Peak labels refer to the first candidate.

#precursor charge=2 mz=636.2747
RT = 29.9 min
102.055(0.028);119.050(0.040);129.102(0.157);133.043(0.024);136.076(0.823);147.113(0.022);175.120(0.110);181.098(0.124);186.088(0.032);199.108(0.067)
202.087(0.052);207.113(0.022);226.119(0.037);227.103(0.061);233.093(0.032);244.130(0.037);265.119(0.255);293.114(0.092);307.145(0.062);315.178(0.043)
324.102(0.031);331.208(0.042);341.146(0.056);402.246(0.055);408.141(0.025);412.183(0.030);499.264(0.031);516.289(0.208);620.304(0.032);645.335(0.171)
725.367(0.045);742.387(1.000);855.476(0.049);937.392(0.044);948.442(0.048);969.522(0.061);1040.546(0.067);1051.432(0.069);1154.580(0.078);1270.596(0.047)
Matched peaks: 147.113 [y1 +K]; 307.145 [y2 +C(+57.02)]; 620.304 [y5 +AEI]; 948.442 [y9]; 324.102 [b2 +YC(+57.02)]; 129.102 [y1-H2O]; 102.055 [immonium E]; 133.043 [immonium C(cam)]; 136.076 [immonium Y]
Call: YC(+57.02)AGAEAEIC(+57.02)K (0.90)
Mods: carbamidomethylation on C2 and carbamidomethylation on C10
Formula: C52H82N14O19S2
From protein: Aspartate--tRNA(Asp/Asn) ligase (aspS, A0AA87TEY6)
Probable co-eluting peptide: YEDTDKNANLPENAGVR [z=3] - 175.120 [y1]; 293.114 [b2]; 331.208 [y3]; 402.246 [y4]; 408.141 [b3]; 516.289 [y5]; 645.335 [y6]; 742.387 [y7]; 855.476 [y8]; 937.392 [b8]; 1040.546 [y10]; 1051.432 [b9]

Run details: The protease used was trypsin. Mass spectrometer used: Q Exactive.